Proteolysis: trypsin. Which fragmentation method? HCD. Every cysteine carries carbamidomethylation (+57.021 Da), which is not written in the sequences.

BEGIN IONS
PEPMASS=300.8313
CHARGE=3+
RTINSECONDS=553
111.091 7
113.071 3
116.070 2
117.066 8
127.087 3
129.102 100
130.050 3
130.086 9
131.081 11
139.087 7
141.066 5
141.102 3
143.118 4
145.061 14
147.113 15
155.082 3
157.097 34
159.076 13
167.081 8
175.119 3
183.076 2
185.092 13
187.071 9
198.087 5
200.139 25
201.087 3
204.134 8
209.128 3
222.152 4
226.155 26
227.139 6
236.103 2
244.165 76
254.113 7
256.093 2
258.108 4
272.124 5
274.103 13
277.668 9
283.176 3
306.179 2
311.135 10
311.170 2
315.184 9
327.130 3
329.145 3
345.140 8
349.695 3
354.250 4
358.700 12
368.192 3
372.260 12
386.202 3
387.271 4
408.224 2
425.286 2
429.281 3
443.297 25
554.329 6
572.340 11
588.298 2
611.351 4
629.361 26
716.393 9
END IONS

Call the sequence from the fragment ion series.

The precursor ion (m/z 300.8313, charge 3+) has a neutral mass of 899.472 Da.

y ladder from the C-terminus, baseline water + proton = 19.018:
y1 147.113: +128.095 = K
y2 244.165: +97.052 = P
y3 372.260: +128.095 = K
y4 443.297: +71.037 = A
y5 572.340: +129.043 = E
y6 629.361: +57.021 = G
y7 716.393: +87.032 = S
Last y ion to MH+: 184.09 = possibly P + S

b series read N-terminus first; origin at a proton (1.007):
b2 185.092: +184.085 = possibly P + S
b3 272.124: +87.032 = S
b4 329.145: +57.021 = G

Reading, N- to C-terminus: [gap 184.085]SGEAKPK (unresolved stretches are given as masses).

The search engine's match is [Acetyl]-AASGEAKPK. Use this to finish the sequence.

[Acetyl]-AA accounts for the 184.085 gap (calc. 184.085).
Whole peptide: calculated 899.471 Da, measured 899.472.

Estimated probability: 99%
Fragment assignments: 117.066 internal SG-28, 129.102 y1-18, 130.086 y1-17, 131.081 internal AS-28, 141.066 internal AS-18, 145.061 internal SG, 147.113 y1, 157.097 a2, 159.076 internal AS, 167.081 b2-18, 183.076 internal EA-18, 185.092 b2, 187.071 internal GE, 200.139 internal AK, 201.087 internal EA, 222.152 y4^2, 226.155 y2-18, 227.139 y2-17, 244.165 y2, 254.113 b3-18, 256.093 internal SGE-18, 258.108 internal GEA, 272.124 b3, 274.103 internal SGE, 277.668 y5-18^2, 306.179 y6-18^2, 311.135 b4-18, 315.184 y6^2, 329.145 b4, 345.140 internal ASGE, 349.695 y7-18^2, 354.250 y3-18, 358.700 y7^2, 372.260 y3, 386.202 internal GEAK, 425.286 y4-18, 443.297 y4, 554.329 y5-18, 572.340 y5, 611.351 y6-18, 629.361 y6, 716.393 y7